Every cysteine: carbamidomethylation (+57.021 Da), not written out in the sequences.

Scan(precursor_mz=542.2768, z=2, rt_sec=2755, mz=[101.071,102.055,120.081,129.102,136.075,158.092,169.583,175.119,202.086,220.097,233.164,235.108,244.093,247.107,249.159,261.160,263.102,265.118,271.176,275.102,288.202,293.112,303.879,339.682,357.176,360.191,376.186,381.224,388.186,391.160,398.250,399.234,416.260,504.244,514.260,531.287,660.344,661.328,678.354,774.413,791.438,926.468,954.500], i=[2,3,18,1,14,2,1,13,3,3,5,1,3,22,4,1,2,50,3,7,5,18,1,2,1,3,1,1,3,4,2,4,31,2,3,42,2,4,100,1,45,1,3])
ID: EYIFDQLR - 99%
Chemical formula: C50H74N12O15
Calculated monoisotopic mass: 1082.5397 Da
Backbone bonds with an ion: 7 of 7
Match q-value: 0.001
Protein match: Cytosolic phospholipase A2 gamma (PLA2G4C, Q9UP65)
Protein's organism: Homo sapiens
Residues the ladder does not order: none
Interpreted peaks:
- imm(Q), 101.07
- a1, 102.06
- imm(F), 120.08
- imm(Y), 136.08
- y1-NH3, 158.09
- y1, 175.12
- int(IF-CO), 233.16
- int(FD-CO), 235.11
- int(DQ), 244.09
- int(IF), 261.16
- int(FD), 263.10
- a2, 265.12
- y2-NH3, 271.18
- b2-H2O, 275.10
- y2, 288.20
- b2, 293.11
- y5++, 339.68
- int(DQL), 357.18
- int(IFD), 376.19
- b3-H2O, 388.19
- int(FDQ), 391.16
- y3-H2O, 398.25
- y3-NH3, 399.23
- y3, 416.26
- int(IFDQ), 504.24
- y4-NH3, 514.26
- y4, 531.29
- y5-H2O, 660.34
- y5-NH3, 661.33
- y5, 678.35
- y6-NH3, 774.41
- y6, 791.44
- y7, 954.50

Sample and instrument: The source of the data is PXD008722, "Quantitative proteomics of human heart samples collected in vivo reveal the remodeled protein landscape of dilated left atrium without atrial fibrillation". Material from Homo sapiens was analysed. Deep label-free proteomics of cardiac biopsies taken during mitral valve surgery from patients with mitral valve regurgitation and dilated left atrium but no atrial fibrillation, comparing right atrium, left atrium and left ventricle. These runs cover only right atrial biopsies from three individuals, each pre-fractionated into 12 high-pH fractions. The sample: material: right atrium biopsy; clinical group: mitral valve regurgitation; fraction: 12. The enzyme used for digestion was trypsin. Data were collected with HCD fragmentation on Q Exactive.